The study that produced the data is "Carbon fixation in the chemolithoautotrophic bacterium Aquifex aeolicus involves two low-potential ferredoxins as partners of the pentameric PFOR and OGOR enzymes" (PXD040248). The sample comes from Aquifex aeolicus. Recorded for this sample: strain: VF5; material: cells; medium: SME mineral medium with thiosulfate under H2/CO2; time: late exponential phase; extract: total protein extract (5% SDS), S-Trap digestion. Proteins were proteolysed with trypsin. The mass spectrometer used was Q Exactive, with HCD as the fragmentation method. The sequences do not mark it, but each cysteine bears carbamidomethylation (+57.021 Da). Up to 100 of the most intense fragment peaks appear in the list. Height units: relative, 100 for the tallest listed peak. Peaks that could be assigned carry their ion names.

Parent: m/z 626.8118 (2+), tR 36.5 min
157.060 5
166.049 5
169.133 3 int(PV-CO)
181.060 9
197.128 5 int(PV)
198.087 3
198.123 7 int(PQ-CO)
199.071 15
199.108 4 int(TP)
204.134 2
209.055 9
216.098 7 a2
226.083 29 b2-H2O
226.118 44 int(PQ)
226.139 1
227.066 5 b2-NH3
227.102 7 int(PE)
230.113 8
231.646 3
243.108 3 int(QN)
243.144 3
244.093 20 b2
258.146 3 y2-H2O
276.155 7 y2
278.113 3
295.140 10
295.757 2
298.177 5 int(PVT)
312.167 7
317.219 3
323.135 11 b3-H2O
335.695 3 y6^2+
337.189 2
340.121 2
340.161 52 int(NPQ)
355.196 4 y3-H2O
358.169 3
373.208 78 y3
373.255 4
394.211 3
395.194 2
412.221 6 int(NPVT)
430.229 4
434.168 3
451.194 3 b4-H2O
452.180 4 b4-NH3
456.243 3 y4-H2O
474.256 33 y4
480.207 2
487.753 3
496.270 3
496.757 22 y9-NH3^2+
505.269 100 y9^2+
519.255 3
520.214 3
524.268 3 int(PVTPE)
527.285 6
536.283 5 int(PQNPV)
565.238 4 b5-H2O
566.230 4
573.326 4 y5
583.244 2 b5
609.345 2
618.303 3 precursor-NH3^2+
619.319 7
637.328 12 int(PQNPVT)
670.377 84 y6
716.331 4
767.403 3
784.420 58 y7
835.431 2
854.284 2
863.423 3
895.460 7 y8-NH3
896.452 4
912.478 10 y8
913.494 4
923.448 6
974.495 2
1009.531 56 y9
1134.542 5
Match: ENPQNPVTPEK (very high)
PTMs: none; Molecular formula: C53H85N15O20; Calculated mass: 1251.6095 Da; Precursor mass error: -0.4 ppm; Explained intensity: 80%; Backbone bonds with an ion: 8 of 10; From protein: Cytochrome c peroxidase (cpx, O66533); Species: Aquifex aeolicus; Neutral mass: 1251.609 Da; Specificity: one end was not made by the enzyme